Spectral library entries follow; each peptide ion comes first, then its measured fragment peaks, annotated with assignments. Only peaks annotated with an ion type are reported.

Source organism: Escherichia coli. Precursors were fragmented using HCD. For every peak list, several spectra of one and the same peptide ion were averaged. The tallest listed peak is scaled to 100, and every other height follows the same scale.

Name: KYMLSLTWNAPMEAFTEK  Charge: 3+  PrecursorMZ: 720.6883
158.0922 6 internal-NA-CO
159.0915 62 immonium W
169.0972 4 internal-AP
186.0874 5 internal-NA
197.1281 6 internal-LT-H2O
201.1054 16 internal-PM-CO
215.1390 11 internal-LT
219.1126 5 internal-AF
229.0993 11 internal-PM
258.1445 7 y2-H2O
260.1392 7 internal-TW-CO
276.1555 6 y2
288.1337 10 internal-TW
295.1099 5 internal-YM
301.1286 13 internal-WN
358.1425 14 internal-PME
377.2020 21 y3
402.1762 7 internal-TWN
423.2040 7 b3
476.7256 41 y8²⁺
524.2711 17 y4
536.2890 15 b4
576.2476 7 internal-PMEAF
595.3093 22 y5
604.8091 6 b10²⁺
605.3111 8 b5-H2O
623.3208 7 b5
706.3442 7 y6-H2O
724.3509 30 y6
736.4062 14 b6
819.4437 16 b7-H2O
837.4556 24 b7
855.3897 28 y7
934.4379 6 y8-H2O
952.4437 100 y8
1005.5110 5 b8-H2O
1208.6082 7 b10
Est. probability: 99%

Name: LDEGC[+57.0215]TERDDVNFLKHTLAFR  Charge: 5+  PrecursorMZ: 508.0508
102.0548 18 immonium E
110.0712 17 immonium H
120.0807 55 immonium F
133.0431 12 immonium C(cam)
175.1189 12 y1
187.1440 6 internal-TL-CO
190.0647 3 internal-GC[+57.0215]-CO
191.1179 10 internal-AF-CO
201.1232 38 a2
215.1388 2 internal-TL
217.0819 100 internal-DE-CO
218.0590 4 internal-GC[+57.0215]
219.1126 11 internal-AF
229.1182 37 b2
234.1239 5 internal-NF-CO
239.1141 2 internal-HT
242.1862 5 internal-LK
245.0768 39 internal-DE
262.1182 5 internal-NF
302.0981 6 internal-DEG
322.1866 6 y2
363.7045 6 y6-H2O²⁺
372.7110 18 y6²⁺
375.2029 3 internal-NFL
387.1630 4 internal-RDD
393.2241 34 y3
427.7506 2 y7-H2O²⁺
436.7584 9 y7²⁺
484.2939 2 y8-H2O²⁺
493.3004 8 y8²⁺
506.3080 23 y4
516.2034 5 internal-ERDD
566.8354 14 y9²⁺
589.3464 3 y5-H2O
596.2325 3 b10²⁺
607.3566 42 y5
614.8514 3 y10-H2O²⁺
615.3424 6 y10-NH3²⁺
620.9996 2 y15³⁺
623.8569 13 y10²⁺
654.6782 8 y16³⁺
673.3871 4 y11²⁺
708.0177 5 y17³⁺
726.4011 5 y6-H2O
727.0284 24 y18³⁺
744.4149 62 y6
872.5103 24 y7
985.5926 7 y8
1191.4641 3 b10
Est. probability: 99%

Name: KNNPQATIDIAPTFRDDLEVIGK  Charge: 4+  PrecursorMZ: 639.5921
101.0712 13 immonium Q
102.0552 14 immonium E
120.0809 40 immonium F
129.1022 86 y1-H2O
130.0862 27 y1-NH3
147.1126 55 y1
186.1234 20 y2-H2O
187.1073 8 y2-NH3
204.1340 100 y2
226.1183 26 b2-NH3
283.1391 8 b5-NH3²⁺
291.6524 19 b5²⁺
297.1544 11 internal-PQA
300.1547 8 internal-DIA
317.2178 48 y3
327.1705 15 b6²⁺
330.1661 13 internal-TID
340.1596 17 b3-NH3
357.1860 26 b3
368.6898 19 b7-H2O²⁺
369.1847 10 b7-NH3²⁺
377.6951 14 b7²⁺
416.2860 15 y4
463.9165 17 y12³⁺
534.2299 11 internal-FRDD
565.2723 9 b5-NH3
582.2987 23 b5
636.3080 8 b6-NH3
646.8457 11 y11²⁺
653.3356 30 b6
686.8576 8 y12-NH3²⁺
695.3716 95 y12²⁺
730.8901 49 y13²⁺
736.3726 33 b7-H2O
737.3669 19 b7-H2O+i
754.3831 33 b7
787.4351 34 y14²⁺
844.9451 61 y15²⁺
982.4938 38 b9
Est. probability: 99%